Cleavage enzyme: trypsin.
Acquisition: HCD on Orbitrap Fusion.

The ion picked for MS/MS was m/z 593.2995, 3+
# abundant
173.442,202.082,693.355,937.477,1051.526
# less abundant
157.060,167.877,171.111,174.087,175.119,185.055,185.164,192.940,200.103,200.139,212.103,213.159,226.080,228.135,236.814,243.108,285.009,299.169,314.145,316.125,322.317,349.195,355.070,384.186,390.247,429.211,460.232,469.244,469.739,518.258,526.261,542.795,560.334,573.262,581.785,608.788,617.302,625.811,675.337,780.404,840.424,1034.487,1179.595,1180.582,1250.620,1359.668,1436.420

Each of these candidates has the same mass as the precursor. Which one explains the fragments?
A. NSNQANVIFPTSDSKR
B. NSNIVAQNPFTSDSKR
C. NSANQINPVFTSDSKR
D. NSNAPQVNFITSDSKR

B = NSNIVAQNPFTSDSKR.

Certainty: 99%
Marked peaks: internal-VA 171.11, a2 174.09, y1 175.12, b2-NH3 185.06, internal-IV-CO 185.16, internal-AQ 200.10, internal-NI-CO 200.14, b2 202.08, internal-NP 212.10, internal-IV 213.16, internal-NI 228.14, internal-QN 243.11, internal-AQN 314.15, b3 316.13, y3 390.25, b4 429.21, y8-H2O²⁺ 460.23, y8²⁺ 469.24, y9²⁺ 526.26, y10-NH3²⁺ 581.79, y11-NH3²⁺ 617.30, y11²⁺ 625.81, y12²⁺ 675.34, y6 693.36, y14-NH3²⁺ 780.40, y7 840.42, y8 937.48, y9-NH3 1034.49, y9 1051.53, y10 1179.60, y11 1250.62